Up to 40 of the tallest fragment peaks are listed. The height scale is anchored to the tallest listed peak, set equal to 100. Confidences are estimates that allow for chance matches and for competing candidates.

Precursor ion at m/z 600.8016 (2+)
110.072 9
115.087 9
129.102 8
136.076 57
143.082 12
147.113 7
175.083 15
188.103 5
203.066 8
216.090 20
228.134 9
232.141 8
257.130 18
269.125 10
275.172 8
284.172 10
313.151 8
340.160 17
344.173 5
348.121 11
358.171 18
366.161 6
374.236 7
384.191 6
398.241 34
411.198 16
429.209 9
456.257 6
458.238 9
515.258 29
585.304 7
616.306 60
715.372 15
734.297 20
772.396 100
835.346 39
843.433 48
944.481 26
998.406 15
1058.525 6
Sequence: AANTAGVTGPEGR, 99%
PTMs: none
Formula: C48H81N17O19
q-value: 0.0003
Neutral mass: 1199.589 Da
Stretches of unproven order: P10-E11, G12-R13
Peak assignments: 232.141: y2, 458.238: y4, 515.258: y5, 616.306: y6, 715.372: y7, 772.396: y8, 843.433: y9, 944.481: y10, 1058.525: y11, 143.082: b2, 358.171: b4, 429.209: b5, 585.304: b7, 340.160: b4-H2O, 411.198: b5-H2O, 115.087: a2, 228.134: internal AGV

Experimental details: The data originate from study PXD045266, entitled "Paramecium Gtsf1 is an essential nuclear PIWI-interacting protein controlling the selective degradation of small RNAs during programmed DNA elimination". The material is from Paramecium triaurelia. Anti-FLAG M2 agarose IP of whole-cell lysates; on-bead TCEP/MMTS reduction-alkylation and trypsin digestion; nano-LC RP-18 (0-35% ACN, 160 min) on an Orbitrap Elite with data-dependent MS/MS; label-free quantification. Protease used: trypsin. Which instrument? LTQ Orbitrap Elite.